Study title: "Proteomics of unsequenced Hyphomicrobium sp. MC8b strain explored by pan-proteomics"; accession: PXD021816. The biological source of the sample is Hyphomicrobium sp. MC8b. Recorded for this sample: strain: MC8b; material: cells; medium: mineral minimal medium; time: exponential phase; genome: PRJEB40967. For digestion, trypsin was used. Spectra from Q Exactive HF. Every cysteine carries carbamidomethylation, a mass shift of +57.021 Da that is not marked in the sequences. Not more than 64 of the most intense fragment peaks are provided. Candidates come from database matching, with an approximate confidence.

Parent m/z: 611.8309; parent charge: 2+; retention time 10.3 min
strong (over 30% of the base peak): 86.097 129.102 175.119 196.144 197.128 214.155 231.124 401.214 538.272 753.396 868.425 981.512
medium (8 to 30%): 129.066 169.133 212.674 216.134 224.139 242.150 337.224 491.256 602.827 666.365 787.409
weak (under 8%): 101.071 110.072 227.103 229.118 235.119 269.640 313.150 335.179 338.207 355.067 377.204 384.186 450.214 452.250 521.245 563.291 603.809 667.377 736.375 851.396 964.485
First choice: QILDSKHPER - 0.99
Elemental formula: C52H87N17O17 | Calculated mass: 1221.6466 Da | Matched intensity: 73% | Bond coverage: 7 of 9 | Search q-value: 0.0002 | Source protein: Large ribosomal subunit protein uL13 (rplM, A0A1I7ND39) | Residues: 91-100 | Precursor neutral mass: 1221.647 Da | Residues whose order the peaks leave open: Q1-I2, P8-E9
Peaks accounted for:
86.097: imm. L/I
101.071: a1
110.072: imm. H
175.119: y1
214.155: a2
216.134: internal SK
224.139: b2-H2O
227.103: internal PE
229.118: internal LD
235.119: internal HP
242.150: b2
337.224: b3-H2O
338.207: b3-NH3
377.204: y6²⁺
384.186: y3-NH3
401.214: y3
452.250: b4-H2O
491.256: y8²⁺
521.245: y4-NH3
538.272: y4
602.827: precursor-H2O²⁺
666.365: y5
667.377: b6-H2O
736.375: y6-NH3
753.396: y6
851.396: y7-NH3
868.425: y7
964.485: y8-NH3
981.512: y8